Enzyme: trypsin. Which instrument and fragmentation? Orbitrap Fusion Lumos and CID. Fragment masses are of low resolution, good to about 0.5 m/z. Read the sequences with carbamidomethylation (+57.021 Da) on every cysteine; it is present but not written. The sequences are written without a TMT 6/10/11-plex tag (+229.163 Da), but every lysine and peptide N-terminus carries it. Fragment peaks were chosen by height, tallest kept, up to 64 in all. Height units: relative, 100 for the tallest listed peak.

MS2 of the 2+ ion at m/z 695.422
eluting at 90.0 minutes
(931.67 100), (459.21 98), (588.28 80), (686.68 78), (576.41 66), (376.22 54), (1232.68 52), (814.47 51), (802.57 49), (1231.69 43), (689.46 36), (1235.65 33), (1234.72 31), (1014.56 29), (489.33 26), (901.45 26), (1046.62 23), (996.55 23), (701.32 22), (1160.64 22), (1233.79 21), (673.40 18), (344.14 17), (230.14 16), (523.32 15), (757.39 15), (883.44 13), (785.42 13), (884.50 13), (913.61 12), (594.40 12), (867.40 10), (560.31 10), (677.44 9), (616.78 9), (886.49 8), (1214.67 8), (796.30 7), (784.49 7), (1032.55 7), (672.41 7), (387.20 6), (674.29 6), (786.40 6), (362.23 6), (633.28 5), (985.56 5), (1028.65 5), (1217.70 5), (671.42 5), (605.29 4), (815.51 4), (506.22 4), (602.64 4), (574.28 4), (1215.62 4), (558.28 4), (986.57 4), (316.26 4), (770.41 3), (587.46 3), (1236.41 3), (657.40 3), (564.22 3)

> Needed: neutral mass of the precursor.
The expression (m/z − 1.00728) × 2 evaluates to 1388.829 Da.

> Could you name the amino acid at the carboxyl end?
Lysine, K.

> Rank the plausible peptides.
NDEILSLK
Confidence: very high
Other contenders: none close

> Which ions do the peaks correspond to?
a1+ 316.26, b1+ 344.14, y1+ 376.22, b2+ 459.21, y2+ 489.33, y3-H2O+ 558.28, a3+ 560.31, y3+ 576.41, b3+ 588.28, y4-H2O+ 671.42, y4-NH3+ 672.41, a4+ 673.40, precursor-H2O++ 686.68, y4+ 689.46, b4+ 701.32, y5-H2O+ 784.49, b5-H2O+ 796.30, y5+ 802.57, b5+ 814.47, b5+ isotope 815.51, b6-H2O+ 883.44, b6+ 901.45, y6-H2O+ 913.61, y6+ 931.67, b7-H2O+ 996.55, b7+ 1014.56, y7-H2O+ 1028.65, y7+ 1046.62